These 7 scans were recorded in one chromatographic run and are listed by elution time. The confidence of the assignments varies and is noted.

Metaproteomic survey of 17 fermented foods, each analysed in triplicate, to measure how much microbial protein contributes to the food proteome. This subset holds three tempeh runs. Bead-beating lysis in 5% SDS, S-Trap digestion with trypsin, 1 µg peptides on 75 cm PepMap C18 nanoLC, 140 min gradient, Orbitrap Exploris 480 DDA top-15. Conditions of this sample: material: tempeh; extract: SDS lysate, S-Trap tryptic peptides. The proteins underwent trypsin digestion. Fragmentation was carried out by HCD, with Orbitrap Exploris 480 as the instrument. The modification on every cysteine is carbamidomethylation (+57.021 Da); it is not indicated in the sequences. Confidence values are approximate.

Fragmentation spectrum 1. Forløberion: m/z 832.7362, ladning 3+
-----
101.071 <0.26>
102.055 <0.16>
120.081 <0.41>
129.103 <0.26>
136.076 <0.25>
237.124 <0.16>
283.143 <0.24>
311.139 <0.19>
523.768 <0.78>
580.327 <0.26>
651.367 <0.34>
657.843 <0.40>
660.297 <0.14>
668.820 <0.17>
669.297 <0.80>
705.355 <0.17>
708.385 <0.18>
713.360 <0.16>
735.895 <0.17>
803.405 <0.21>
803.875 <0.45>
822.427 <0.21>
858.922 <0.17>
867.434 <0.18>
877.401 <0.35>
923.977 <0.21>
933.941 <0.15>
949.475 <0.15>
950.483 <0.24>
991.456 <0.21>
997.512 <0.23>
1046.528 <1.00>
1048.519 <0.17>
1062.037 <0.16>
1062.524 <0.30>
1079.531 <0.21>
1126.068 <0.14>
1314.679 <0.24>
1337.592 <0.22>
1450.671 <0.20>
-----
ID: SVEM[Oxidation]HHEALTEGLPGDNVGFNVK
Probability correct: 35%
Observed mass: 2495.187 Da
Assignments: immonium E (102.055); immonium F (120.081); y1-H2O+ (129.103); y10++ (523.768); b12-H2O++ (660.297); b12++ (669.297); y9+ (949.475); y10+ (1046.528); b12+ (1337.592); b13+ (1450.671)

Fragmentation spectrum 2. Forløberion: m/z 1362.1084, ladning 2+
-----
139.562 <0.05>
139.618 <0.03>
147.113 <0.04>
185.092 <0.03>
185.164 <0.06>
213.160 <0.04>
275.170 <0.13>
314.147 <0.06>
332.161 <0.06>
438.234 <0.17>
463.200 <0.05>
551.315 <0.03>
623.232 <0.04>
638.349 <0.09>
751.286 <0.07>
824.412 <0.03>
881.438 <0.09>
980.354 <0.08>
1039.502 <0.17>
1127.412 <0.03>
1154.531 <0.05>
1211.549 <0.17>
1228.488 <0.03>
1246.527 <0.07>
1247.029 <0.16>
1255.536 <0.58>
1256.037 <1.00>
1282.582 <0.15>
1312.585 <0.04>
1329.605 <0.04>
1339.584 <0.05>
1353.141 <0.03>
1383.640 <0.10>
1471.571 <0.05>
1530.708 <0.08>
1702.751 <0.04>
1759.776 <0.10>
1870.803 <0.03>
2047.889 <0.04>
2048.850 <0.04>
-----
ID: VIPSFMCQGGDFTAGN[Deamidated]GTGGESIYGAK isolated at M+1
Probability correct: 85%
Elemental formula: C117H176N30O41S2; Matched intensity: 90%; Observed mass: 2722.202 Da (M+1 peak)
Assignments: y1+ (147.113); int PS (185.092); a2+ (185.164); b2+ (213.160); y3+ (275.170); int PSF-H2O (314.147); int PSF (332.161); y4+ (438.234); int PSFM (463.200); y5+ (551.315); int PSFMC (623.232); y6+ (638.349); int PSFMCQ (751.286); y8+ (824.412); y9+ (881.438); y11+ (1039.502); y12+ (1154.531); y13+ (1211.549); y25-H2O++ (1246.527); y25-NH3++ (1247.029); y25++ (1255.536); y25++ isotope (1256.037); y14+ (1282.582); b12+ (1339.584); y15+ (1383.640); y16+ (1530.708); y18+ (1702.751); y19+ (1759.776); y20-NH3+ (1870.803); y21+ (2047.889)

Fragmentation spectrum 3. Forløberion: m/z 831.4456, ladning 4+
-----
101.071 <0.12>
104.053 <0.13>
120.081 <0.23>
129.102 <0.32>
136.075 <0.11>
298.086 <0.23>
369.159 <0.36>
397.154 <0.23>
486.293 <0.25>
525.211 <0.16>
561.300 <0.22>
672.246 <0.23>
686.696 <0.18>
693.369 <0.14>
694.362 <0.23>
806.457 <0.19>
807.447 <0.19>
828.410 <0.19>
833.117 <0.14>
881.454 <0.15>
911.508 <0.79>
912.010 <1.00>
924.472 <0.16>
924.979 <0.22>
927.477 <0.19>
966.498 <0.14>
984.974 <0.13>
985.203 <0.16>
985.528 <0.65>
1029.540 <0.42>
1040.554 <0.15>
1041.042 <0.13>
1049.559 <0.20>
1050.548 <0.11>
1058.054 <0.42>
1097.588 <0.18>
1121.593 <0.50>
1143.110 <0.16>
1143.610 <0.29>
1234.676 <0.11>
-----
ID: LGTVGVEEVLGLGHLSDFEQQGLESLKPELK isolated at M+1
Probability correct: 55%
Observed mass: 3321.753 Da (M+1 peak)
Assignments: immonium Q (101.071); immonium F (120.081); y1-H2O+ (129.102); y4+ (486.293); y16++ (924.472); y16++ isotope (924.979); y18-H2O++ (1040.554); b20++ (1041.042); y18++ (1049.559)

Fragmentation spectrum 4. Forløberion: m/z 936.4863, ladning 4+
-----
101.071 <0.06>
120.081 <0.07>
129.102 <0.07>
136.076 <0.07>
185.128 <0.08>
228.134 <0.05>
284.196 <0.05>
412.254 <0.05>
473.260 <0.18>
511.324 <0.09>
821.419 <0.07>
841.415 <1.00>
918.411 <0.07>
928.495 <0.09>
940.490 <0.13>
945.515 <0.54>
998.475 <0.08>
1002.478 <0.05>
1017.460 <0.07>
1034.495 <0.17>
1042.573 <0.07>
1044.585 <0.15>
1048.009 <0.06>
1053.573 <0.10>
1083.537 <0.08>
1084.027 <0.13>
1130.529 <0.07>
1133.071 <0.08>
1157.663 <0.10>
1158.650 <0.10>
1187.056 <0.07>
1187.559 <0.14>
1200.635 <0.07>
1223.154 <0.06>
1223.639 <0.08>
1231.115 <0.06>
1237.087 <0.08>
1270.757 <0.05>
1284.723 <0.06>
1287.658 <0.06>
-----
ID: ALVQVVN[Deamidated]CN[Deamidated]GERVFDGELQEGGVLIVPQNFAVAAK
Probability correct: 65%
Not ruled out: ALVQVVNCN[Deamidated]GERVFDGELQ[Deamidated]EGGVLIVPQNFAVAAK 20%
The site of the modification is ambiguous.
Observed mass: 3741.916 Da
Assignments (top candidate): immonium Q (101.071); immonium F (120.081); y1-H2O+ (129.102); b2+ (185.128); b3+ (284.196); b4+ (412.254); y9++ (473.260); b5+ (511.324); y9-NH3+ (928.495); y9+ (945.515); y10+ (1044.585); b20++ (1130.529); y11+ (1157.663); b22++ (1187.559); b23++ (1237.087); y12+ (1270.757)

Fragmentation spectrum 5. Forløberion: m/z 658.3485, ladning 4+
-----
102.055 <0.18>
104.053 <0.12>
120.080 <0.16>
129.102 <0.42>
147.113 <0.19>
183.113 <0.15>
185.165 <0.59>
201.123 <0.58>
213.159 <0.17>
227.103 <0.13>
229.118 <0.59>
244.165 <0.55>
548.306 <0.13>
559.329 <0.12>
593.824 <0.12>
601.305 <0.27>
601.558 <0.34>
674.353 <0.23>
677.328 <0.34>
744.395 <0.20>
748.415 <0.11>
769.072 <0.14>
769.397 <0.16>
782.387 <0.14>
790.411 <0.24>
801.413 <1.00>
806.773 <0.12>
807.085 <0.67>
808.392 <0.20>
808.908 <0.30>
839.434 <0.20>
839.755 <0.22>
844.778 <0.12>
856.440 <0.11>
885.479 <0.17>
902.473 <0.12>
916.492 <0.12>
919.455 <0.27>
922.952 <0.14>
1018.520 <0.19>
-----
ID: unidentified
Observed mass: 2629.365 Da

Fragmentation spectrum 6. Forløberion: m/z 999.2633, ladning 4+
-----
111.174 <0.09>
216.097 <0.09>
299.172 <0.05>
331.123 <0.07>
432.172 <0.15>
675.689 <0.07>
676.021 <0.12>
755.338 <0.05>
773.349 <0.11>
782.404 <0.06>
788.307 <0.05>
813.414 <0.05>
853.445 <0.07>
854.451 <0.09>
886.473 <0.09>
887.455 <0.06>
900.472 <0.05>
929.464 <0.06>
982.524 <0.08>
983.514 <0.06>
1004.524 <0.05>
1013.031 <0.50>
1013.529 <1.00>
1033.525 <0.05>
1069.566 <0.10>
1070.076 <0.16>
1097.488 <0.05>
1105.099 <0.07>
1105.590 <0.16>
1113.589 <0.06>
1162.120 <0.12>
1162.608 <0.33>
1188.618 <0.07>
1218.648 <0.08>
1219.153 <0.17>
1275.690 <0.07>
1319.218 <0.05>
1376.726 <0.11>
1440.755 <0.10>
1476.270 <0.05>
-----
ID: TNDTPMIGTLAGANSLLNALPEEVIQHTFN[Deamidated]LKSQQAR
Probability correct: 35%
Not ruled out: TNDTPMIGTLAGANSLLNALPEEVIQ[Deamidated]HTFNLKSQQAR 15%; TNDTPMIGTLAGANSLLNALPEEVIQHTFNLKSQQ[Deamidated]AR 15%; TNDTPMIGTLAGANSLLNALPEEVIQHTFNLKSQ[Deamidated]QAR 15%
The site of the modification is ambiguous.
Observed mass: 3993.024 Da
Assignments (top candidate): b2+ (216.097); int LNA (299.172); b3+ (331.123); b4+ (432.172); y17+++ (676.021); b7-H2O+ (755.338); b7+ (773.349); y15++ (900.472); y17-H2O++ (1004.524); y17++ (1013.529); y18++ (1070.076); y19++ (1105.590); y20++ (1162.608); y21++ (1219.153); y22++ (1275.690); y23++ (1319.218); y12-H2O+ (1440.755)

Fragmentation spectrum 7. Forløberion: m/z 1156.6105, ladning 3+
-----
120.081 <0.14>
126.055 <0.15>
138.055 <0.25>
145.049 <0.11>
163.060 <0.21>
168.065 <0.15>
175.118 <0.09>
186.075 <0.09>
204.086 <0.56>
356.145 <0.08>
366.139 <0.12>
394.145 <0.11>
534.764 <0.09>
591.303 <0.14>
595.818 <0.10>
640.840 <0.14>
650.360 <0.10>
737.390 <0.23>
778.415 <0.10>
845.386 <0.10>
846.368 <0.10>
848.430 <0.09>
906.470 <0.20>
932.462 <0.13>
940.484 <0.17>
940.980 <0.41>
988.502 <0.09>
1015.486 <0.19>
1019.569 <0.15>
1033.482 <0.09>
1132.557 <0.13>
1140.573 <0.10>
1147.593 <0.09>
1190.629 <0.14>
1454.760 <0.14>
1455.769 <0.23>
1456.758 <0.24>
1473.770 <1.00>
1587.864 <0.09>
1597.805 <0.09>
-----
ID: TN[Deamidated]DRPSIGNLAGANSLLNALPEEVIQQTFNLR isolated at M+1
Probability correct: 85%
Elemental formula: C149H244N44O51; Matched intensity: 51%; Observed mass: 3466.810 Da (M+1 peak)
Assignments: immonium F (120.081); y1+ (175.118); int PEE (356.145); y5+ (650.360); y12++ (737.390); y6+ (778.415); b17++ (848.430); y7+ (906.470); b19-NH3++ (932.462); b19++ (940.980); b20-H2O++ (988.502); y8+ (1019.569); b11+ (1140.573); y22-H2O++ (1190.629); y12-H2O+ (1455.769); y12-NH3+ (1456.758); y12+ (1473.770)